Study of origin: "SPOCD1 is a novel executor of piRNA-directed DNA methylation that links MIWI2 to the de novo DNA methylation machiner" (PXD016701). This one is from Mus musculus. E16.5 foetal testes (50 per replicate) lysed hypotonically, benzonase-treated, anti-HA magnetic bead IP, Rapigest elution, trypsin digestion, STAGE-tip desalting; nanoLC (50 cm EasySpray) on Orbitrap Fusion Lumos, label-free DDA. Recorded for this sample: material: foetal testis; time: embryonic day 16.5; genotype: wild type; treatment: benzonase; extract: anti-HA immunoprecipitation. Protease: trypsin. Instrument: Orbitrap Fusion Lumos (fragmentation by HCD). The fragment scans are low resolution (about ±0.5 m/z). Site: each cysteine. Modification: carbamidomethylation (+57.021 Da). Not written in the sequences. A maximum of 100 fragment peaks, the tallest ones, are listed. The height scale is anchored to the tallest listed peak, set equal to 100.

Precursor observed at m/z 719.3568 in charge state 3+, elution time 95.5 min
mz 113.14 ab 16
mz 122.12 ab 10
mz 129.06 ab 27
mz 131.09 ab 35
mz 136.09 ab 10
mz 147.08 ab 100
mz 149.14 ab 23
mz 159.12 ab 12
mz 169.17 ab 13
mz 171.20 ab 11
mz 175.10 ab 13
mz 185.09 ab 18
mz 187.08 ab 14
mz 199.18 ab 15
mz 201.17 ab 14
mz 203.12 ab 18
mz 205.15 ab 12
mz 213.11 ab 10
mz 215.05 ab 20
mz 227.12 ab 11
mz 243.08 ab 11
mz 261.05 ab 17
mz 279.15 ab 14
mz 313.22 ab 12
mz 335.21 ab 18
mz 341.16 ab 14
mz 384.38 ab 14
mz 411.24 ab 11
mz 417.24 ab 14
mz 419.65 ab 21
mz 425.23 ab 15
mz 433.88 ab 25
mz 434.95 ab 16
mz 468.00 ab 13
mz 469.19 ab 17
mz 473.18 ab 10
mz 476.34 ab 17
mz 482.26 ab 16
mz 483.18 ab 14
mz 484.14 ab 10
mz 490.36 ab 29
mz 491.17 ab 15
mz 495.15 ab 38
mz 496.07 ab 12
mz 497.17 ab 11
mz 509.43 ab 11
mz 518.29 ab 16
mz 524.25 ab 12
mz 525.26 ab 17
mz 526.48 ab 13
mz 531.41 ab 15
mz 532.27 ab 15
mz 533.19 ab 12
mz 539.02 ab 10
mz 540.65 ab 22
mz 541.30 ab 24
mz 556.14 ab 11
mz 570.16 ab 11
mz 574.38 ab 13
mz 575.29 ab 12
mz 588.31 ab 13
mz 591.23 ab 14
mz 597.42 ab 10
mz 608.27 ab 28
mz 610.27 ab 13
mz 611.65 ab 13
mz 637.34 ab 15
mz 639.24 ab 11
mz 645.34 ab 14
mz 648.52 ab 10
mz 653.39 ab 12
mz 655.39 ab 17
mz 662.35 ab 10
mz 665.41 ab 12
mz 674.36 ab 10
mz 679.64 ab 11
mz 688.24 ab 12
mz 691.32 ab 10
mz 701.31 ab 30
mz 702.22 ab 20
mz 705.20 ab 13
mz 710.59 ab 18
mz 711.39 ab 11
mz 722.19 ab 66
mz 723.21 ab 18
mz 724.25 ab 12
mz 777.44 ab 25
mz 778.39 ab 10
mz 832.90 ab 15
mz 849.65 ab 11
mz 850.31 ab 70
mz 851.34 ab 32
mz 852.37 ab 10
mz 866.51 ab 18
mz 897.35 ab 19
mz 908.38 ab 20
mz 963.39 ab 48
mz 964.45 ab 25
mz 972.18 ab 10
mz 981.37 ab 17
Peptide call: (+42.01)-ATPDQKSPNVLLQNLCCR - very high, 99%
Theoretical neutral mass: 2155.0514 Da
Explained intensity: 26%
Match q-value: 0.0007
From protein: Gamma-tubulin complex component 3 (Tubgcp3, P58854)
Residues: 2-19
Organism: Mus musculus
Measured neutral mass: 2155.049 Da
Order not shown by the fragments: A1-T2, P3-N9, V10-L11
Explained peaks: 175.10 -> y1+ | 187.08 -> a2+ | 215.05 -> b2+ | 495.15 -> y3+ | 496.07 -> y3+ isotope | 588.31 -> y9++ or b11-H2O++ | 591.23 -> y4-NH3+ | 597.42 -> b11++ | 608.27 -> y4+ | 705.20 -> y5-NH3+ | 722.19 -> y5+ | 723.21 -> y5+ isotope | 850.31 -> y6+ | 851.34 -> y6+ isotope | 963.39 -> y7+ | 964.45 -> y7+ isotope | 981.37 -> b9+